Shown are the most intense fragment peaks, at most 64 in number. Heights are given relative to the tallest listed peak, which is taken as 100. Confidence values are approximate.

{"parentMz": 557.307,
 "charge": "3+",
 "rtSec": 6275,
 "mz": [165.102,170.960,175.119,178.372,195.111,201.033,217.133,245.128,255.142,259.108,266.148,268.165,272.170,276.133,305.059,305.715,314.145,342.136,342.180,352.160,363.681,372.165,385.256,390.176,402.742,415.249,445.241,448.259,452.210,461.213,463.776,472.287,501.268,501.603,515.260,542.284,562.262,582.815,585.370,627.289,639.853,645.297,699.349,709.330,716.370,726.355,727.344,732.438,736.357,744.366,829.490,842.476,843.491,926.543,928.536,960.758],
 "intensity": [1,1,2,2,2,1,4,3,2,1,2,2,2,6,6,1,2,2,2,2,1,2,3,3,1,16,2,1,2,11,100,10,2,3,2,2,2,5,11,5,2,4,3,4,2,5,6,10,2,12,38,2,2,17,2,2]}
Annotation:
175.119 y1 +R
272.170 y2 +P
385.256 y3 +L
472.287 y4 +S
585.370 y5 +L
732.438 y6 +F
829.490 y7 +P
415.249 y7++
926.543 y8 +P
463.776 y8++
276.133 b2 +FQ
390.176 b3 +N
461.213 b4 +A
645.297 b6 +PS
744.366 b7 +V
255.142 y2-NH3
259.108 b2-NH3
372.165 b3-H2O
627.289 b6-H2O
726.355 b7-H2O
727.344 b7-NH3
716.370 a7
195.111 PP internal
217.133 PF-CO internal
245.128 PF internal
314.145 QNA internal
342.180 PPF internal
445.241 PFLS internal
Rank 1: FQNAPSVPPFLSLPR
Confidence in the match: confident, 99%
Modifications: none; Formula: C79H120N20O20; Observed mass: 1668.899 Da

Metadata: Derived from Arabidopsis thaliana. Proteins were cut into peptides with trypsin.